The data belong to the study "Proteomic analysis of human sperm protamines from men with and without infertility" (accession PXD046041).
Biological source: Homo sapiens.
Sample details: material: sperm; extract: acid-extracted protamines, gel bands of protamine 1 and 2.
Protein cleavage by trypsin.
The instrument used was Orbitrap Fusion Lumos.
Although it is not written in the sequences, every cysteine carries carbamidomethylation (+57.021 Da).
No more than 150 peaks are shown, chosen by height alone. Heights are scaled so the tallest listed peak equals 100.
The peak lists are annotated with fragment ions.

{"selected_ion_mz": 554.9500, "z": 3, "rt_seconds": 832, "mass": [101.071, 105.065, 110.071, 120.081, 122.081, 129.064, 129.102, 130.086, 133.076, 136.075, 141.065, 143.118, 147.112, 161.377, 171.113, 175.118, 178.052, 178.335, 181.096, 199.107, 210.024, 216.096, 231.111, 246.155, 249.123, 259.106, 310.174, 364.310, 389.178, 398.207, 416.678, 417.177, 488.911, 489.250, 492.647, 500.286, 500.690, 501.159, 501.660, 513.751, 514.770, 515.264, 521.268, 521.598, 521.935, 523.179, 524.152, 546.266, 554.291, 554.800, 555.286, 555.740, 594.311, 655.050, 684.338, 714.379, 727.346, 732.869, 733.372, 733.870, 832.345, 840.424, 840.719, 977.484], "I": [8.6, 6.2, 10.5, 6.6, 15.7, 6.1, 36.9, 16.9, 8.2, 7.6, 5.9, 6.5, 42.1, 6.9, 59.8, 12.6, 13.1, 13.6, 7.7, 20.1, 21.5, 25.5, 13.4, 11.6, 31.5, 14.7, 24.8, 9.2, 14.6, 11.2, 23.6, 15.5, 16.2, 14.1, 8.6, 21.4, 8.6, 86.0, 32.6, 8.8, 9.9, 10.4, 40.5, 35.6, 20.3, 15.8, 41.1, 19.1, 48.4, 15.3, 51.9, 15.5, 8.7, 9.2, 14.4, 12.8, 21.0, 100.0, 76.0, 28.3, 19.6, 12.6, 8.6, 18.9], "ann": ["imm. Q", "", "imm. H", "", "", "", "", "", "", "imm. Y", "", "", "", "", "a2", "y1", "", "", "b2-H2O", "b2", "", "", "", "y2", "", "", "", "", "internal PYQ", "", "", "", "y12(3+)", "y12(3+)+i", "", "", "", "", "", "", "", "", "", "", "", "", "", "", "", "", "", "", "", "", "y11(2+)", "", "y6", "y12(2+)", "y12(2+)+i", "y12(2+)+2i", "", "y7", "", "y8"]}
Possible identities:
1. TPPYQVHISHQEAR - 99%
PTMs: none; Calculated mass: 1661.8274 Da; Mass error: +0.5 ppm; Matched intensity: 33%; Bond coverage: 7 of 13; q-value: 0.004; Protein: Sperm-associated antigen 11A (SPAG11A, Q6PDA7); Residues whose order the peaks leave open: T1-P2, Y4-V6, S9-E12